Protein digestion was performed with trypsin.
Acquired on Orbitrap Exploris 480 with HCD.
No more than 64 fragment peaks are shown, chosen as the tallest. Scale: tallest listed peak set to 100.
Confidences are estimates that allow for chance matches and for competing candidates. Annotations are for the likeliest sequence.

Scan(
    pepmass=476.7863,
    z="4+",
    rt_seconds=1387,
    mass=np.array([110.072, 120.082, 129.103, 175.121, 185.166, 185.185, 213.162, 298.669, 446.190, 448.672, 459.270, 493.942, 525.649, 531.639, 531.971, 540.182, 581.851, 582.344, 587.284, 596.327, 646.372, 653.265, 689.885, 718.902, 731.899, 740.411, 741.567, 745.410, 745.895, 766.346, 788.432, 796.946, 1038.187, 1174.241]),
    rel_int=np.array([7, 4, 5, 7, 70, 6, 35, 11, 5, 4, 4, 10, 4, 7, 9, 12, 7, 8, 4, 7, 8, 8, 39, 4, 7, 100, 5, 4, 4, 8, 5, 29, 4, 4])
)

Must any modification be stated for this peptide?
No, none.

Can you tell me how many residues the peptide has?
It contains 17 residues.

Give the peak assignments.
175.12 -> y(1); 459.27 -> y(4); 596.33 -> y(5); 298.67 -> y(5)^2; 581.85 -> y(10)^2; 646.37 -> y(11)^2; 689.89 -> y(12)^2; 740.41 -> y(13)^2; 493.94 -> y(13)^3; 796.95 -> y(14)^2; 531.64 -> y(14)^3; 213.16 -> b(2); 731.90 -> y(13)-NH3^2; 788.43 -> y(14)-NH3^2; 185.17 -> a(2); 110.07 -> imm(H); 531.97 -> y(14)^3 M+1

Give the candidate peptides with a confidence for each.
VLVLTSETRLPVHGNLR (high, 99%)

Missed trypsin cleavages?
Missed cleavage count: 1; located after R9.

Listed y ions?
y1, y4, y5, y10, y11, y12, y13 and y14.

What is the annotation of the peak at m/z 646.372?
Assignment for m/z 646.372: y(11)^2, i.e. the last 11 residues (ETRLPVHGNLR), charge 2+.